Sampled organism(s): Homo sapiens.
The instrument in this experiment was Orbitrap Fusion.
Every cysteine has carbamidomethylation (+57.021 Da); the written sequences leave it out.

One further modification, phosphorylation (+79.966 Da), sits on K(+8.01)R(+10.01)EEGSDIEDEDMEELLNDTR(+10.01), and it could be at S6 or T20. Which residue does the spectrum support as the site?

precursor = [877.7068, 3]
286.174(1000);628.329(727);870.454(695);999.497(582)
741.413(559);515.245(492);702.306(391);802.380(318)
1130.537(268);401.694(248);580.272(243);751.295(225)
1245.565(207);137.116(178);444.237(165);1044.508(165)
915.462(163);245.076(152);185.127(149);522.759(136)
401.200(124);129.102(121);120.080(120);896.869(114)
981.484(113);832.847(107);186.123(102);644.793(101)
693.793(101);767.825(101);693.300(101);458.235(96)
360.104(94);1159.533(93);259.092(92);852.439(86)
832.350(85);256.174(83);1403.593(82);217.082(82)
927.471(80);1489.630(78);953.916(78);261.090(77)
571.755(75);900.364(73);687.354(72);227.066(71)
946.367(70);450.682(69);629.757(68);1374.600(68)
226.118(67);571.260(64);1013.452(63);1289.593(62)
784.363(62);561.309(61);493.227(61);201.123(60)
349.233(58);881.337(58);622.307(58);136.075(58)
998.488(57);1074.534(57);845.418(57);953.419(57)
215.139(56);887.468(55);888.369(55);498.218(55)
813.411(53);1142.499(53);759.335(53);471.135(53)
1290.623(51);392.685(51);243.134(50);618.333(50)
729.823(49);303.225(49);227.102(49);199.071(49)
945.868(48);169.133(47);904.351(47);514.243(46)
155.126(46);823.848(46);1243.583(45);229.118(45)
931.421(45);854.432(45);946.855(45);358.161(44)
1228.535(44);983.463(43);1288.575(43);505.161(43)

With the modification at S6, the peptide reads K(+8.01)R(+10.01)EEGS(+79.97)DIEDEDMEELLNDTR(+10.01). S6 fits y2 at 286.174, y5 at 628.329 and y7 at 870.454; the alternative, T20, fails to.

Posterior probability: 99%
Marked peaks: 185.127 y1, 199.071 int DT-H2O, 201.123 int DI-CO, 215.139 int IE-CO, 217.082 int DT, 227.066 int ED-H2O, 229.118 int DI, 243.134 int IE, 245.076 int ED, 259.092 int EE, 261.090 int ME, 286.174 y2, 303.225 b2, 358.161 int DIE, 360.104 int DED, 401.200 y3, 401.694 b7-H3PO4++, 450.682 b7++, 458.235 b8-H3PO4++, 498.218 y4-NH3, 505.161 int EDME, 515.245 y4, 522.759 b9-H3PO4++, 561.309 b4, 580.272 b10-H3PO4++, 618.333 b5, 628.329 y5, 644.793 b11-H3PO4++, 687.354 b6-H3PO4, 702.306 b12-H3PO4++, 741.413 y6, 751.295 b12++, 767.825 b13-H3PO4++, 802.380 b7-H3PO4, 832.350 b14-H3PO4++, 832.847 b14-H3PO4++ isotope, 852.439 y7-H2O, 870.454 y7, 881.337 b14++, 896.869 b15-H3PO4++, 900.364 b7, 915.462 b8-H3PO4, 945.868 b15++, 946.367 b15++ isotope, 946.855 b15++ 2nd isotope, 953.419 b16-H3PO4++, 953.916 b16-H3PO4++ isotope, 981.484 y8-H2O, 999.497 y8, 1013.452 b8, 1044.508 b9-H3PO4, 1130.537 y9, 1142.499 b9, 1159.533 b10-H3PO4, 1228.535 y10-NH3, 1245.565 y10, 1288.575 b11-H3PO4, 1289.593 b11-H3PO4 isotope, 1374.600 y11, 1403.593 b12-H3PO4, 1489.630 y12